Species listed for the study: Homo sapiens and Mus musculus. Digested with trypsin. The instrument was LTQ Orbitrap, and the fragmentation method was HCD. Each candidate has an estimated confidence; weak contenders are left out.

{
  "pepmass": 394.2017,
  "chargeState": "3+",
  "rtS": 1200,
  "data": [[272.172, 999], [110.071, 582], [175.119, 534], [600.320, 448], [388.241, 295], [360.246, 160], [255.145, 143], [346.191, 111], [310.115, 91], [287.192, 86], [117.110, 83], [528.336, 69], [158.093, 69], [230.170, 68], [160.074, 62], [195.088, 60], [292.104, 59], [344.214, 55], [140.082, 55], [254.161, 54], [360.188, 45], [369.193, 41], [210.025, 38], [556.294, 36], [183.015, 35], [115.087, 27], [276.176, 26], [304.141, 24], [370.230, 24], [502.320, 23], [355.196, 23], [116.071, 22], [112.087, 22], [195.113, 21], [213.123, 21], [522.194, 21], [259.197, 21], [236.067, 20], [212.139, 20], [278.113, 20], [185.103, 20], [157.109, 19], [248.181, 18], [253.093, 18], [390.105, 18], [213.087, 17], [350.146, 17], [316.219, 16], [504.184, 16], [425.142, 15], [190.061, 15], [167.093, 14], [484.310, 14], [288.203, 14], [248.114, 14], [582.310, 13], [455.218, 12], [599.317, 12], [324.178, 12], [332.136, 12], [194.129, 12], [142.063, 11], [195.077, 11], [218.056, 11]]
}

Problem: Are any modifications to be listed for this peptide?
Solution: Yes. Present: a TMT 6/10/11-plex tag on the N-terminus.

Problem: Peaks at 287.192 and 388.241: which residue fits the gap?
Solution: Delta = 101.049; match: threonine (T) (residue mass 101.048).

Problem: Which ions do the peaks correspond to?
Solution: y1 +R at 175.119 | y2 +P at 272.172 | b1 +[TMT6plex]-G at 287.192 | b2 +T at 388.241 | b4 +PD at 600.320 | b5(2+) +H at 369.193 | b7(2+) +GD at 455.218 | y1-H2O at 157.109 | y1-NH3 at 158.093 | y2-H2O at 254.161 | y2-NH3 at 255.145 | b2-H2O at 370.230 | b4-H2O at 582.310 | b5-H2O(2+) at 360.188 | a1 at 259.197 | a2 at 360.246 | internal HG-CO at 167.093 | internal HG at 195.088 | internal PD at 213.087 | internal DH at 253.093 | internal DHG at 310.115 | internal PDH at 350.146 | internal DHGD at 425.142 | internal PDHGD at 522.194 | Imm-H at 110.071 | Imm-R-NH3 at 112.087 | cleaved tag at 230.170

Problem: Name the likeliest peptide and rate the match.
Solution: [TMT6plex]-GTPDHGDPR (very strong)

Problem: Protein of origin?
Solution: Mitotic interactor and substrate of PLK1 (MISP, Q8IVT2, Homo sapiens), residues 163 to 171.